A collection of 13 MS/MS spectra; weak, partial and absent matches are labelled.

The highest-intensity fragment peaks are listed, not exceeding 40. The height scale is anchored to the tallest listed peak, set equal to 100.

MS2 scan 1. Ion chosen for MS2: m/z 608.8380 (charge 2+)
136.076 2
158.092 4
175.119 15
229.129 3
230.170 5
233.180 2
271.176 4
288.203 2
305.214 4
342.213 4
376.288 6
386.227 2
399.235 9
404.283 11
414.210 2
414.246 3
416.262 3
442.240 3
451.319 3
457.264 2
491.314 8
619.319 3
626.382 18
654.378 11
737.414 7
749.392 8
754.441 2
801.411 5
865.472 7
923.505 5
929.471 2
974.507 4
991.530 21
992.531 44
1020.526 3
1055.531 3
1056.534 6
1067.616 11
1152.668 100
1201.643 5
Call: [TMTpro]-VSYM[Oxidation]QLR
Confidence: secure, 99%
Mods: a TMTpro tag on the N-terminus and oxidation on M4; Chemical formula: C47[13C]7H90N12[15N]2O15S; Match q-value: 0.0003; Order not shown by the fragments: none
Assignments:
136.076 2 Imm-Y
158.092 4 y(1)-NH3
175.119 15 y(1)
229.129 3 unassigned
230.170 5 unassigned
233.180 2 unassigned
271.176 4 y(2)-NH3
288.203 2 y(2)
305.214 4 whole tag
342.213 4 unassigned
376.288 6 a(1)
386.227 2 unassigned
399.235 9 y(3)-NH3
404.283 11 b(1)
414.210 2 unassigned
414.246 3 unassigned
416.262 3 y(3)
442.240 3 unassigned
451.319 3 unassigned
457.264 2 unassigned
491.314 8 b(2)
619.319 3 unassigned
626.382 18 a(3)
654.378 11 b(3)
737.414 7 b(4)-CH4SO
749.392 8 y(6)-CH4SO
754.441 2 unassigned
801.411 5 b(4)
865.472 7 b(5)-CH4SO
923.505 5 unassigned
929.471 2 b(5)
974.507 4 unassigned
991.530 21 unassigned
992.531 44 unassigned
1020.526 3 unassigned
1055.531 3 unassigned
1056.534 6 unassigned
1067.616 11 unassigned
1152.668 100 unassigned
1201.643 5 unassigned

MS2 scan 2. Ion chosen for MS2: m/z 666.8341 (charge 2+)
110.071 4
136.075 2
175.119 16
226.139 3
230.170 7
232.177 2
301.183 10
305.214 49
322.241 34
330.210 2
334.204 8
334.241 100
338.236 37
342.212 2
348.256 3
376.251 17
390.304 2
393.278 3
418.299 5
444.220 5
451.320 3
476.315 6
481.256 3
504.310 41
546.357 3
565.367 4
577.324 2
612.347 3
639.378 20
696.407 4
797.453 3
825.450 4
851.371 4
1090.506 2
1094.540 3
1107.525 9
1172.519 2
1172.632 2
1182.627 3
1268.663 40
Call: [TMTpro]-LFMEM[Oxidation]ADR
Confidence: probable, 90%
Mods: a TMTpro tag on the N-terminus and oxidation on M5; Chemical formula: C51[13C]7H94N12[15N]2O17S2; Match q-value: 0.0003; Order not shown by the fragments: M5-D7
Assignments:
110.071 4 unassigned
136.075 2 unassigned
175.119 16 y(1)
226.139 3 unassigned
230.170 7 unassigned
232.177 2 unassigned
301.183 10 unassigned
305.214 49 whole tag
322.241 34 unassigned
330.210 2 unassigned
334.204 8 unassigned
334.241 100 unassigned
338.236 37 unassigned
342.212 2 unassigned
348.256 3 unassigned
376.251 17 unassigned
390.304 2 a(1)
393.278 3 unassigned
418.299 5 b(1)
444.220 5 y(4)-CH4SO
451.320 3 unassigned
476.315 6 unassigned
481.256 3 unassigned
504.310 41 unassigned
546.357 3 unassigned
565.367 4 b(2)
577.324 2 unassigned
612.347 3 unassigned
639.378 20 unassigned
696.407 4 b(3)
797.453 3 a(4)
825.450 4 b(4)
851.371 4 y(7)-CH4SO
1090.506 2 unassigned
1094.540 3 unassigned
1107.525 9 unassigned
1172.519 2 unassigned
1172.632 2 unassigned
1182.627 3 unassigned
1268.663 40 unassigned

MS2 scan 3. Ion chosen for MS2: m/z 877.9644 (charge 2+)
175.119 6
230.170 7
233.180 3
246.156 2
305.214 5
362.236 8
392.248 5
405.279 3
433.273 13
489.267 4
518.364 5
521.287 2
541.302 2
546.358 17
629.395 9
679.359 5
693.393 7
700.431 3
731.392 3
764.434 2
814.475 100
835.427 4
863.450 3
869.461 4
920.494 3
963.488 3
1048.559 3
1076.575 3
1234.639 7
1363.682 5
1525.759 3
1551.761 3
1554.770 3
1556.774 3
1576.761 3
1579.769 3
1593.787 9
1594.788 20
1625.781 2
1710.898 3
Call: [TMTpro]-SEGTLQGAATTSTAR
Confidence: secure, 99%
Mods: a TMTpro tag on the N-terminus; Chemical formula: C65[13C]7H124N20[15N]2O28; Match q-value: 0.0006; Order not shown by the fragments: G3-T4, G7-A8, A9-T13
Assignments:
175.119 6 y(1)
230.170 7 unassigned
233.180 3 unassigned
246.156 2 y(2)
305.214 5 whole tag
362.236 8 unassigned
392.248 5 b(1)
405.279 3 unassigned
433.273 13 unassigned
489.267 4 unassigned
518.364 5 unassigned
521.287 2 b(2)
541.302 2 unassigned
546.358 17 unassigned
629.395 9 unassigned
679.359 5 b(4)
693.393 7 unassigned
700.431 3 unassigned
731.392 3 unassigned
764.434 2 unassigned
814.475 100 unassigned
835.427 4 y(9)
863.450 3 unassigned
869.461 4 unassigned
920.494 3 b(6)
963.488 3 y(10)
1048.559 3 b(8)
1076.575 3 y(11)
1234.639 7 y(13)
1363.682 5 y(14)
1525.759 3 unassigned
1551.761 3 unassigned
1554.770 3 unassigned
1556.774 3 unassigned
1576.761 3 unassigned
1579.769 3 unassigned
1593.787 9 unassigned
1594.788 20 unassigned
1625.781 2 unassigned
1710.898 3 unassigned

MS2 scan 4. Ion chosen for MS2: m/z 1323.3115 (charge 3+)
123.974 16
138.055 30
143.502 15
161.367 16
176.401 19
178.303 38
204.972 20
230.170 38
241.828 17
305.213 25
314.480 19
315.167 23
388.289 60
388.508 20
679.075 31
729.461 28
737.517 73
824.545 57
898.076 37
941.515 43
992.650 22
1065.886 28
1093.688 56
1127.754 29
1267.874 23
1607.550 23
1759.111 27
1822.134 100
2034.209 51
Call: [+304.2071]-K[+304.2071]SPATPQAK[+304.2071]PDGAAGMAAEEEEDEYSGGLC[+45.9877]
Confidence: uncertain, 60%
Competing matches: another sequence or form - uncertain, 40%
Assignments:
123.974 16 unassigned
138.055 30 unassigned
143.502 15 unassigned
161.367 16 unassigned
176.401 19 unassigned
178.303 38 unassigned
204.972 20 unassigned
230.170 38 unassigned
241.828 17 unassigned
305.213 25 whole tag
314.480 19 unassigned
315.167 23 int SGGL
388.289 60 unassigned
388.508 20 unassigned
679.075 31 unassigned
729.461 28 int PQAK[+304.2071]
737.517 73 b(1)
824.545 57 b(2)
898.076 37 unassigned
941.515 43 unassigned
992.650 22 b(4)
1065.886 28 unassigned
1093.688 56 b(5)
1127.754 29 unassigned
1267.874 23 unassigned
1607.550 23 unassigned
1759.111 27 unassigned
1822.134 100 b(9)
2034.209 51 b(11)

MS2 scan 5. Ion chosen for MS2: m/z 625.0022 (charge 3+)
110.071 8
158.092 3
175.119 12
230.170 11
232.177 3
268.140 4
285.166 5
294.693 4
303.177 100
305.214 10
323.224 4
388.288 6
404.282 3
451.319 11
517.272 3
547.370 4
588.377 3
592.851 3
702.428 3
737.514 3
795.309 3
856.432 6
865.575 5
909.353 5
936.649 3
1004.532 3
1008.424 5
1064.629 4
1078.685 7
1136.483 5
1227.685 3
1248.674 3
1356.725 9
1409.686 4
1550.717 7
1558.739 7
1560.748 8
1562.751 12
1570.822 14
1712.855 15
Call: [+304.2071]-K[+304.2071]QVNC[+45.9877]EVDQR
Confidence: probable, 90%
Assignments:
110.071 8 unassigned
158.092 3 y(1)-NH3
175.119 12 y(1)
230.170 11 unassigned
232.177 3 unassigned
268.140 4 unassigned
285.166 5 y(2)-H2O
294.693 4 unassigned
303.177 100 y(2)
305.214 10 whole tag
323.224 4 unassigned
388.288 6 unassigned
404.282 3 unassigned
451.319 11 unassigned
517.272 3 y(4)
547.370 4 unassigned
588.377 3 unassigned
592.851 3 unassigned
702.428 3 unassigned
737.514 3 b(1)
795.309 3 y(6)
856.432 6 unassigned
865.575 5 b(2)
909.353 5 y(7)
936.649 3 a(3)
1004.532 3 unassigned
1008.424 5 y(8)
1064.629 4 unassigned
1078.685 7 b(4)
1136.483 5 y(9)
1227.685 3 b(5)
1248.674 3 unassigned
1356.725 9 b(6)
1409.686 4 unassigned
1550.717 7 unassigned
1558.739 7 unassigned
1560.748 8 unassigned
1562.751 12 unassigned
1570.822 14 b(8)
1712.855 15 unassigned

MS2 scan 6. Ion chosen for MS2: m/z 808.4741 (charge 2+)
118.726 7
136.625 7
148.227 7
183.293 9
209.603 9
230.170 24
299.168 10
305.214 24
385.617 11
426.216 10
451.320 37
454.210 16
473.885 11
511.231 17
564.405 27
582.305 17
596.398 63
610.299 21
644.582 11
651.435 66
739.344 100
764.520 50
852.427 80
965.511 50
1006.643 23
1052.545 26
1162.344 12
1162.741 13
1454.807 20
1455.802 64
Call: [+304.2071]-C[+45.9877]GVEIISLK[+304.2071]
Confidence: probable, 90%
Assignments:
118.726 7 unassigned
136.625 7 unassigned
148.227 7 unassigned
183.293 9 unassigned
209.603 9 unassigned
230.170 24 unassigned
299.168 10 unassigned
305.214 24 whole tag
385.617 11 unassigned
426.216 10 a(1)
451.320 37 y(1)
454.210 16 b(1)
473.885 11 unassigned
511.231 17 b(2)
564.405 27 y(2)
582.305 17 a(3)
596.398 63 unassigned
610.299 21 b(3)
644.582 11 unassigned
651.435 66 y(3)
739.344 100 b(4)
764.520 50 y(4)
852.427 80 b(5)
965.511 50 b(6)
1006.643 23 y(6)
1052.545 26 b(7)
1162.344 12 unassigned
1162.741 13 y(8)
1454.807 20 unassigned
1455.802 64 unassigned

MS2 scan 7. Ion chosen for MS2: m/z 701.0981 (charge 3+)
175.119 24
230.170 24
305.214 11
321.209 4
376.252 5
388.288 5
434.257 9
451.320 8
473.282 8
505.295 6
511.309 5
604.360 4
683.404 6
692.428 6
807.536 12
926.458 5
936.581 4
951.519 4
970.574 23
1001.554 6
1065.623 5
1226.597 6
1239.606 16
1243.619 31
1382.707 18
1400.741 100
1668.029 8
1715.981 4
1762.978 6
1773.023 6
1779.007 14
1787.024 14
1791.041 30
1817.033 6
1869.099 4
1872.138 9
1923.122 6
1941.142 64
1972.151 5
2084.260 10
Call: [TMTpro]-EAVK[TMTpro]EESIK[TMTpro]R
Confidence: probable, 90%
Mods: a TMTpro tag on the N-terminus, a TMTpro tag on K4 and a TMTpro tag on K9; Chemical formula: C74[13C]21H164N18[15N]6O27; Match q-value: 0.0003; Order not shown by the fragments: S7-K9
Assignments:
175.119 24 y(1)
230.170 24 unassigned
305.214 11 whole tag
321.209 4 unassigned
376.252 5 unassigned
388.288 5 unassigned
434.257 9 b(1)
451.320 8 unassigned
473.282 8 unassigned
505.295 6 b(2)
511.309 5 unassigned
604.360 4 b(3)
683.404 6 unassigned
692.428 6 unassigned
807.536 12 y(4)
926.458 5 unassigned
936.581 4 y(5)
951.519 4 unassigned
970.574 23 unassigned
1001.554 6 unassigned
1065.623 5 y(6)
1226.597 6 unassigned
1239.606 16 unassigned
1243.619 31 unassigned
1382.707 18 unassigned
1400.741 100 unassigned
1668.029 8 y(9)
1715.981 4 unassigned
1762.978 6 unassigned
1773.023 6 unassigned
1779.007 14 unassigned
1787.024 14 unassigned
1791.041 30 unassigned
1817.033 6 unassigned
1869.099 4 unassigned
1872.138 9 unassigned
1923.122 6 unassigned
1941.142 64 unassigned
1972.151 5 unassigned
2084.260 10 unassigned

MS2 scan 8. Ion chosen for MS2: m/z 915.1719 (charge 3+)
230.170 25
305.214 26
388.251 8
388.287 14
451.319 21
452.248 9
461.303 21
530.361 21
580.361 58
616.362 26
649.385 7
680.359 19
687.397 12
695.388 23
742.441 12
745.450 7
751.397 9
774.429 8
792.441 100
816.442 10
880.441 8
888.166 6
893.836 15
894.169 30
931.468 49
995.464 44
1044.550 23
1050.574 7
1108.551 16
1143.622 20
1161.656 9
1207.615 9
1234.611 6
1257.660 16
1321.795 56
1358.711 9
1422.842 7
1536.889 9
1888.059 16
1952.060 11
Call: [TMTpro]-M[Oxidation]LDAEDIVNTPK[TMTpro]PDEK[TMTpro]
Confidence: secure, 99%
Mods: a TMTpro tag on the N-terminus, oxidation on M1, a TMTpro tag on K12 and a TMTpro tag on K16; Chemical formula: C101[13C]21H202N22[15N]6O39S; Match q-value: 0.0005; Order not shown by the fragments: L2-D3, P11-K12
Assignments:
230.170 25 unassigned
305.214 26 whole tag
388.251 8 unassigned
388.287 14 unassigned
451.319 21 y(1)
452.248 9 b(1)
461.303 21 unassigned
530.361 21 int PK[TMTpro]
580.361 58 y(2)
616.362 26 b(3)-CH4SO
649.385 7 unassigned
680.359 19 b(3)
687.397 12 b(4)-CH4SO
695.388 23 y(3)
742.441 12 int PK[TMTpro]PD
745.450 7 int NTPK[TMTpro]
751.397 9 b(4)
774.429 8 y(4)-H2O
792.441 100 y(4)
816.442 10 b(5)-CH4SO
880.441 8 b(5)
888.166 6 unassigned
893.836 15 p-CH4SO³⁺
894.169 30 p-CH4SO³⁺+i
931.468 49 b(6)-CH4SO
995.464 44 b(6)
1044.550 23 b(7)-CH4SO
1050.574 7 unassigned
1108.551 16 b(7)
1143.622 20 b(8)-CH4SO
1161.656 9 unassigned
1207.615 9 b(8)
1234.611 6 unassigned
1257.660 16 b(9)-CH4SO
1321.795 56 y(6)
1358.711 9 b(10)-CH4SO
1422.842 7 y(7)
1536.889 9 y(8)
1888.059 16 b(12)-CH4SO
1952.060 11 b(12)

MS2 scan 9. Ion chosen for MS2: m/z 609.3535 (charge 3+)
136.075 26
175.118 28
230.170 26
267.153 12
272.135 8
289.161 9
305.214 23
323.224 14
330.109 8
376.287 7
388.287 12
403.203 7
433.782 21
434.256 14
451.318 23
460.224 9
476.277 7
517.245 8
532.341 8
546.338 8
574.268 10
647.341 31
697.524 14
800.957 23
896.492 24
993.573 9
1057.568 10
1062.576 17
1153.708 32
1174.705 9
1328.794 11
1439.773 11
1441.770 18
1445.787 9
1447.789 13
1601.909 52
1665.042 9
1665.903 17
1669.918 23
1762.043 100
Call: [TMTpro]-EK[TMTpro]PQM[Oxidation]VTVNR
Confidence: probable, 90%
Mods: a TMTpro tag on the N-terminus, a TMTpro tag on K2 and oxidation on M5; Chemical formula: C66[13C]14H138N18[15N]4O23S; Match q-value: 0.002; Order not shown by the fragments: P3-Q4, M5-V8
Assignments:
136.075 26 unassigned
175.118 28 y(1)
230.170 26 unassigned
267.153 12 unassigned
272.135 8 y(2)-NH3
289.161 9 y(2)
305.214 23 whole tag
323.224 14 unassigned
330.109 8 unassigned
376.287 7 unassigned
388.287 12 unassigned
403.203 7 unassigned
433.782 21 b(2)²⁺
434.256 14 b(1)
451.318 23 unassigned
460.224 9 unassigned
476.277 7 unassigned
517.245 8 unassigned
532.341 8 unassigned
546.338 8 b(4)²⁺
574.268 10 unassigned
647.341 31 unassigned
697.524 14 unassigned
800.957 23 unassigned
896.492 24 y(8)-CH4SO
993.573 9 unassigned
1057.568 10 unassigned
1062.576 17 unassigned
1153.708 32 unassigned
1174.705 9 b(5)-CH4SO
1328.794 11 y(9)-CH4SO
1439.773 11 unassigned
1441.770 18 unassigned
1445.787 9 unassigned
1447.789 13 unassigned
1601.909 52 unassigned
1665.042 9 unassigned
1665.903 17 unassigned
1669.918 23 unassigned
1762.043 100 unassigned

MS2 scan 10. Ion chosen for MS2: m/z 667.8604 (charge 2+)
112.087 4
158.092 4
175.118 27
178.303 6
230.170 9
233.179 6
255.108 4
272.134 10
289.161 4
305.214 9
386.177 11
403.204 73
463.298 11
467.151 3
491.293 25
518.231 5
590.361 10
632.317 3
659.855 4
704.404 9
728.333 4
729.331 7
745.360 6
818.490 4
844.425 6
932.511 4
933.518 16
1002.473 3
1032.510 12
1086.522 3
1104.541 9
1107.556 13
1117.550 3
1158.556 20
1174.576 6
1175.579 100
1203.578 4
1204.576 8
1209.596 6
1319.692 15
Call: [TMTpro]-WVNLDNNR
Confidence: secure, 99%
Mods: a TMTpro tag on the N-terminus; Chemical formula: C52[13C]7H92N16[15N]2O17; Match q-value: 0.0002; Order not shown by the fragments: none
Assignments:
112.087 4 Imm-R-NH3
158.092 4 y(1)-NH3
175.118 27 y(1)
178.303 6 unassigned
230.170 9 unassigned
233.179 6 unassigned
255.108 4 unassigned
272.134 10 y(2)-NH3
289.161 4 y(2)
305.214 9 whole tag
386.177 11 y(3)-NH3
403.204 73 y(3)
463.298 11 a(1)
467.151 3 unassigned
491.293 25 b(1)
518.231 5 y(4)
590.361 10 b(2)
632.317 3 unassigned
659.855 4 unassigned
704.404 9 b(3)
728.333 4 y(6)-NH3
729.331 7 unassigned
745.360 6 y(6)
818.490 4 unassigned
844.425 6 y(7)
932.511 4 b(5)
933.518 16 unassigned
1002.473 3 unassigned
1032.510 12 unassigned
1086.522 3 unassigned
1104.541 9 unassigned
1107.556 13 unassigned
1117.550 3 unassigned
1158.556 20 unassigned
1174.576 6 unassigned
1175.579 100 unassigned
1203.578 4 unassigned
1204.576 8 unassigned
1209.596 6 unassigned
1319.692 15 unassigned

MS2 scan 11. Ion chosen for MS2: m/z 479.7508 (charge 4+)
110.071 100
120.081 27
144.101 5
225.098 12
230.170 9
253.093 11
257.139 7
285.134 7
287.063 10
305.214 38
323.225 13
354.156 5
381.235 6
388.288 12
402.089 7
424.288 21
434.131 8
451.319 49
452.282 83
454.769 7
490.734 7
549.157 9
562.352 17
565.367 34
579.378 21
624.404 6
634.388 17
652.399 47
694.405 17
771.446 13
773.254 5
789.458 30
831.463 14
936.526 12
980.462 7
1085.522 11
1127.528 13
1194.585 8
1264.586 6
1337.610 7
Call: [+304.2071]-FLSHFC[+45.9877]HDQK[+304.2071]
Confidence: probable, 90%
Assignments:
110.071 100 Imm-H
120.081 27 Imm-F
144.101 5 unassigned
225.098 12 int SH
230.170 9 unassigned
253.093 11 int HD
257.139 7 int HF-CO
285.134 7 int HF
287.063 10 int C[+45.9877]H
305.214 38 whole tag
323.225 13 unassigned
354.156 5 unassigned
381.235 6 unassigned
388.288 12 unassigned
402.089 7 int C[+45.9877]HD
424.288 21 a(1)
434.131 8 int HFC[+45.9877]
451.319 49 y(1)
452.282 83 b(1)
454.769 7 unassigned
490.734 7 y(5)²⁺
549.157 9 int FC[+45.9877]HD
562.352 17 y(2)-NH3
565.367 34 b(2)
579.378 21 y(2)
624.404 6 a(3)
634.388 17 b(3)-H2O
652.399 47 b(3)
694.405 17 y(3)
771.446 13 b(4)-H2O
773.254 5 unassigned
789.458 30 b(4)
831.463 14 y(4)
936.526 12 b(5)
980.462 7 y(5)
1085.522 11 b(6)
1127.528 13 y(6)
1194.585 8 unassigned
1264.586 6 y(7)
1337.610 7 b(8)

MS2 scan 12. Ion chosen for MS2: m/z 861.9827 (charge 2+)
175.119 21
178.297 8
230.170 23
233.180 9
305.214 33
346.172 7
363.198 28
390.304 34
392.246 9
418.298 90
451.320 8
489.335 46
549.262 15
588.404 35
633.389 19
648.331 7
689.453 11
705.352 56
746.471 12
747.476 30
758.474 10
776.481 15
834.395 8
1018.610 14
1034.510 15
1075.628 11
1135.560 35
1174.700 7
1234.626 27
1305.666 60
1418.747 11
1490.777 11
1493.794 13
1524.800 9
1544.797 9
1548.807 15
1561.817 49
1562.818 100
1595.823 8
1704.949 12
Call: [TMTpro]-LAVTSLEGVGESTR
Confidence: secure, 99%
Mods: a TMTpro tag on the N-terminus; Chemical formula: C67[13C]7H128N18[15N]2O26; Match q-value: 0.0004; Order not shown by the fragments: G10-E11, S12-T13
Assignments:
175.119 21 y(1)
178.297 8 unassigned
230.170 23 unassigned
233.180 9 unassigned
305.214 33 whole tag
346.172 7 y(3)-NH3
363.198 28 y(3)
390.304 34 a(1)
392.246 9 unassigned
418.298 90 b(1)
451.320 8 unassigned
489.335 46 b(2)
549.262 15 y(5)
588.404 35 b(3)
633.389 19 unassigned
648.331 7 y(6)
689.453 11 b(4)
705.352 56 y(7)
746.471 12 unassigned
747.476 30 unassigned
758.474 10 b(5)-H2O
776.481 15 b(5)
834.395 8 y(8)
1018.610 14 b(7)
1034.510 15 y(10)
1075.628 11 b(8)
1135.560 35 y(11)
1174.700 7 b(9)
1234.626 27 y(12)
1305.666 60 y(13)
1418.747 11 unassigned
1490.777 11 unassigned
1493.794 13 unassigned
1524.800 9 unassigned
1544.797 9 unassigned
1548.807 15 unassigned
1561.817 49 unassigned
1562.818 100 unassigned
1595.823 8 unassigned
1704.949 12 unassigned

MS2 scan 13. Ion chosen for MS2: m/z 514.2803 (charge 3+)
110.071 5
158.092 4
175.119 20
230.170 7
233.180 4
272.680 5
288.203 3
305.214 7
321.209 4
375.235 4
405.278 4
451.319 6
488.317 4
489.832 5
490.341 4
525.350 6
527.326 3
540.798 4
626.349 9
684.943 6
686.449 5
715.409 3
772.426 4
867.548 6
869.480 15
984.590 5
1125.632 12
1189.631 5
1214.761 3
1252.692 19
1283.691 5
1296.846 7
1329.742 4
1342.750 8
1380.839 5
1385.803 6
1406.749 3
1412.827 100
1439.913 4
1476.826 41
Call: [TMTpro]-M[Oxidation]RPGSGM[Oxidation]LSIR
Confidence: probable, 90%
Mods: a TMTpro tag on the N-terminus, oxidation on M1 and oxidation on M7; Chemical formula: C57[13C]7H114N18[15N]2O19S2; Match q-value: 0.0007; Order not shown by the fragments: M1-M7
Assignments:
110.071 5 unassigned
158.092 4 y(1)-NH3
175.119 20 y(1)
230.170 7 unassigned
233.180 4 unassigned
272.680 5 unassigned
288.203 3 y(2)
305.214 7 whole tag
321.209 4 unassigned
375.235 4 y(3)
405.278 4 unassigned
451.319 6 unassigned
488.317 4 y(4)
489.832 5 unassigned
490.341 4 unassigned
525.350 6 unassigned
527.326 3 unassigned
540.798 4 unassigned
626.349 9 unassigned
684.943 6 unassigned
686.449 5 unassigned
715.409 3 y(7)-CH4SO
772.426 4 y(8)-CH4SO
867.548 6 unassigned
869.480 15 y(9)-CH4SO
984.590 5 unassigned
1125.632 12 unassigned
1189.631 5 b(9)-CH4SO
1214.761 3 unassigned
1252.692 19 unassigned
1283.691 5 unassigned
1296.846 7 unassigned
1329.742 4 unassigned
1342.750 8 unassigned
1380.839 5 unassigned
1385.803 6 unassigned
1406.749 3 unassigned
1412.827 100 unassigned
1439.913 4 unassigned
1476.826 41 unassigned

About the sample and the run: Sampled organism(s): Mus musculus. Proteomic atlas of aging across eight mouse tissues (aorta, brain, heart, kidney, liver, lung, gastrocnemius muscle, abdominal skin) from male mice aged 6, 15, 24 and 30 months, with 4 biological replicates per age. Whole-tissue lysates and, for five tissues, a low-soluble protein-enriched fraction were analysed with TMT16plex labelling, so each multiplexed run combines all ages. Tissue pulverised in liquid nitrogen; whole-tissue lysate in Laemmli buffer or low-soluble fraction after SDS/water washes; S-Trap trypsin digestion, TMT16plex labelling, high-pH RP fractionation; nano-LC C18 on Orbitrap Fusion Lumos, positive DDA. Protease: trypsin. Acquisition instrument: Orbitrap Fusion Lumos.